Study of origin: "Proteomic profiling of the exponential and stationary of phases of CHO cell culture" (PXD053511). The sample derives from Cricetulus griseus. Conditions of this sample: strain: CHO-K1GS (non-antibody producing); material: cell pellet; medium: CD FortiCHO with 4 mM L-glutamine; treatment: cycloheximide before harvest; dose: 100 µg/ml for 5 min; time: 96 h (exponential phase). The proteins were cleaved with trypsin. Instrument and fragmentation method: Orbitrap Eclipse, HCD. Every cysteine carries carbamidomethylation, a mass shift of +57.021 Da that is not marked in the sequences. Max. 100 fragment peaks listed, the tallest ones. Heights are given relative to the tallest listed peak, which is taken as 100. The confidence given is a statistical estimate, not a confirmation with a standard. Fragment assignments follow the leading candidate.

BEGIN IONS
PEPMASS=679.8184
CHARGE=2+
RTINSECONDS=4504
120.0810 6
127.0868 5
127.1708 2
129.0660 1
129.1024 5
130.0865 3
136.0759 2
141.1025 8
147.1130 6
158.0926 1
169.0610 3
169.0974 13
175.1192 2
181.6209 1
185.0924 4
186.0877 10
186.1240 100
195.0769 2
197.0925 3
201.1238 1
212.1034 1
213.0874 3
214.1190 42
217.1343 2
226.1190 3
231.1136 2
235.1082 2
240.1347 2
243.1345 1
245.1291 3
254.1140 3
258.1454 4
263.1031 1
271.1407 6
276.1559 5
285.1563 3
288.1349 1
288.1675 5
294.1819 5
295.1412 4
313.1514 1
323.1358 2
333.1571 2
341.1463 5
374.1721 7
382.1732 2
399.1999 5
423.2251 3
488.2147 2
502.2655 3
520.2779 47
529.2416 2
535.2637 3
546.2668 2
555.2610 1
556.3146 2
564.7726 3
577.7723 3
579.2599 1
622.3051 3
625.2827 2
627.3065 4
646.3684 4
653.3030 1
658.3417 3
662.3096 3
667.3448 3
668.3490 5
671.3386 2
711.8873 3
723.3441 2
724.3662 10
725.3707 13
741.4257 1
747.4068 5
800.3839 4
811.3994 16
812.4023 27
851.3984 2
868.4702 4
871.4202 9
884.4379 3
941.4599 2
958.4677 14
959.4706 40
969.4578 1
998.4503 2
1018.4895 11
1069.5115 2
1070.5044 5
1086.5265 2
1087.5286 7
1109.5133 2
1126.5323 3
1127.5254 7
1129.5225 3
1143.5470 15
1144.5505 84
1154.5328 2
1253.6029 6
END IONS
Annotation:
- y1, 147.1130
- y2, 294.1819
- y4, 556.3146
- y5, 671.3386
- y6, 800.3839
- y7, 871.4202
- y8, 1018.4895
- y10++, 622.3051
- b2, 213.0874
- b3, 341.1463
- b4, 488.2147
- y1-H2O, 129.1024
- y1-NH3, 130.0865
- y9-NH3, 1129.5225
- y9-H2O++, 564.7726
- b2-H2O, 195.0769
- b3-H2O, 323.1358
- a2, 185.0924
- a3, 313.1514
- imm. F, 120.0810
- imm. Y, 136.0759
Shortlist: {"DPQFAEDYVFK": "fairly high"}
Modified residues: none
Chemical formula: C64H87N13O20
Calculated mass: 1357.6190 Da
Mass error: +2.4 ppm
Bond coverage: 9 of 10
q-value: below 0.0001
Measured neutral mass: 1357.622 Da
Another precursor seems to contribute: NVGQFSGFPFEK/2 at m/z 678.83, with b2 214.1190, b3 271.1407, y2 276.1559, b4 399.1999, y3 423.2251, y4 520.2779, b5 546.2668, y5 667.3448, y6 724.3662, y7 811.3994, y8 958.4677, y9 1086.5265, y10 1143.5470